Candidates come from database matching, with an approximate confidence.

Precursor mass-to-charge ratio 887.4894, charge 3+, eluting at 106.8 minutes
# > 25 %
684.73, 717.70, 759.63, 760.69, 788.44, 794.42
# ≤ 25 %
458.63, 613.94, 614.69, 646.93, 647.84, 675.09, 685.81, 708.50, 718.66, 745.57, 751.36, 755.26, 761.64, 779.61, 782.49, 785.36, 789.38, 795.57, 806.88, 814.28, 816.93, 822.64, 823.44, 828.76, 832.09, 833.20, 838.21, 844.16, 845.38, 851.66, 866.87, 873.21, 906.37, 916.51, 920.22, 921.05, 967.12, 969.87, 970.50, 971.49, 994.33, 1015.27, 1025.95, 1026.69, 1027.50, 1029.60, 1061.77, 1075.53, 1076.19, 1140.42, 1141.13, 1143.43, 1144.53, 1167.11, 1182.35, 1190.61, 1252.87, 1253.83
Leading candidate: [+229.1629]-VTLMNGALMK[+229.1629]PSHVIVETMM (prob. 0.99)
Elemental formula: C111[13C]8H204N26[15N]2O31S4
Theoretical neutral mass: 2659.4339 Da
Intensity explained: 70%
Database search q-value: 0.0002
Protein: Sodium- and chloride-dependent taurine transporter (Slc6a6, O35316)
Protein positions: 602-621
Organism: Mus musculus
Observed mass: 2659.446 Da
Peak labels: 646.93 is b14+++, 684.73 is b15+++, 717.70 is b16+++, 759.63 is b10++, 760.69 is b17+++, 788.44 is b5, 789.38 is b5 isotope, 794.42 is b18+++, 845.38 is b6, 851.66 is b12++, 920.22 is b13++, 969.87 is b14++, 1075.53 is b16++, 1140.42 is b17++, 1143.43 is y10, 1144.53 is y10 isotope

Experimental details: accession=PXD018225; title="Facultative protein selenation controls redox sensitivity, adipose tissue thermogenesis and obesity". The analysed material came from Mus musculus. The digest was prepared with trypsin. The spectra come from LTQ Orbitrap Velos, and fragmentation was by CID. Fragment tolerance: 0.5 m/z.